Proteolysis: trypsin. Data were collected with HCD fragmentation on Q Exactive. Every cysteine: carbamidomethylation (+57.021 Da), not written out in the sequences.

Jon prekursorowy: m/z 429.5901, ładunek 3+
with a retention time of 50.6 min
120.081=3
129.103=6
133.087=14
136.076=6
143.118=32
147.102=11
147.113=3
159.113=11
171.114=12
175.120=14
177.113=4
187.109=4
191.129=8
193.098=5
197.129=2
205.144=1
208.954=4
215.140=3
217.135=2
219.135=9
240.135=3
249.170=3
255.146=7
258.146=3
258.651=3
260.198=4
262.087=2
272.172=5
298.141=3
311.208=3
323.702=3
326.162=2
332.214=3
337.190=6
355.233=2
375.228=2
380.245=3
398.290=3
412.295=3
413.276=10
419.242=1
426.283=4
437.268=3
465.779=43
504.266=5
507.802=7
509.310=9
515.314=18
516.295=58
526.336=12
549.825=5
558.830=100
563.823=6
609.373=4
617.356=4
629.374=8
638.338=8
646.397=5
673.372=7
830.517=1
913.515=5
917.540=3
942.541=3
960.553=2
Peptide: GLSVGNITTLRR [99%]
Mods: none | Molecular formula: C54H99N19O17 | Bonds covered: 7 of 11 | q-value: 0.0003 | Observed mass: 1285.748 Da
Explained peaks:
558.830	y10++
465.779	y8++
143.118	a2+
515.314	y9++
175.120	y1+
171.114	b2+
159.113	internal-SV-CO
629.374	y5-NH3+
646.397	y5+
549.825	y10-H2O++
187.109	internal-SV
437.268	y7++
240.135	b3-H2O+
323.702	y5++
215.140	internal-IT
258.146	b3+
380.245	y6++
197.129	internal-IT-H2O